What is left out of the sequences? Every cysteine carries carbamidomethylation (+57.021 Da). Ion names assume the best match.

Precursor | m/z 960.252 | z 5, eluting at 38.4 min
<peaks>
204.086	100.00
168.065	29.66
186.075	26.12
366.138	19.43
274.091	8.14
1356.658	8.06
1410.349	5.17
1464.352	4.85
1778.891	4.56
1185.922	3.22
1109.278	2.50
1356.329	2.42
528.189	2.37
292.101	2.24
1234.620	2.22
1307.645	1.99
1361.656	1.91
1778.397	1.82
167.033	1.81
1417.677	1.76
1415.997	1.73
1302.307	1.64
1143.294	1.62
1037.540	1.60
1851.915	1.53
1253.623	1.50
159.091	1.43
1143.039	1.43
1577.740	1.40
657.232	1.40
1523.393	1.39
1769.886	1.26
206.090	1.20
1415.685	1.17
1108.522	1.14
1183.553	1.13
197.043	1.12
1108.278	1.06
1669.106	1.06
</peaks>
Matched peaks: nothing assigned
Interpretation: unidentified
Observed mass: 4796.224 Da

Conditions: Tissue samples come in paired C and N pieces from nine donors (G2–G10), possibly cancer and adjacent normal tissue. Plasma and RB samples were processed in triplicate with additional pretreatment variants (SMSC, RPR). Sample conditions: material: plasma. For digestion, trypsin was used. Fragmentation | HCD.